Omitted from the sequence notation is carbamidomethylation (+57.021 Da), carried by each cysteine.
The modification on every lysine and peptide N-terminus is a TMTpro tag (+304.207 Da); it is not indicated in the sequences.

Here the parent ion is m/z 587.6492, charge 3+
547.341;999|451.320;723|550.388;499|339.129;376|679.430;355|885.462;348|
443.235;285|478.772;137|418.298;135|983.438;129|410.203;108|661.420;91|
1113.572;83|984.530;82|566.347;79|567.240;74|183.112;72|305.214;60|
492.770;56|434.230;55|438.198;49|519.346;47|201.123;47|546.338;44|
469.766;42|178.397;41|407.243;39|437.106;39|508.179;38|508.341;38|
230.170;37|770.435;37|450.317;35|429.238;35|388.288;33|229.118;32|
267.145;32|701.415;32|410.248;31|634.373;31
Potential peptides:
1. LEPGS[Phospho]DVEVK, confident
Elemental formula: C62[13C]14H128N13[15N]4O27P; Calculated mass: 1759.9254 Da; Error: +0.2 ppm; Explained intensity: 68%; Bond coverage: 7 of 9; Protein match: ATPase family AAA domain-containing protein 2B (ATAD2B, Q9ULI0)
Fragment matches:
* 547.34 = b2
* 451.32 = y1
* 550.39 = y2
* 679.43 = y3
* 885.46 = b6-H3PO4
* 418.30 = b1
* 983.44 = b6
* 661.42 = y3-H2O
* 1113.57 = b8-H3PO4
* 984.53 = b7-H3PO4
* 305.21 = cleaved tag
* 519.35 = a2
* 201.12 = int VE-CO
* 437.11 = int PGS[Phospho]D
* 770.44 = b5-H3PO4
* 229.12 = int VE
* 701.42 = b4

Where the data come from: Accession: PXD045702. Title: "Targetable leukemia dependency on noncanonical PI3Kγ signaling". Species of origin: Homo sapiens. Recorded for this sample: extract: phosphopeptide enrichment (Fe-NTA). Digestion: trypsin. The instrument was Orbitrap Fusion Lumos, and the fragmentation method was HCD.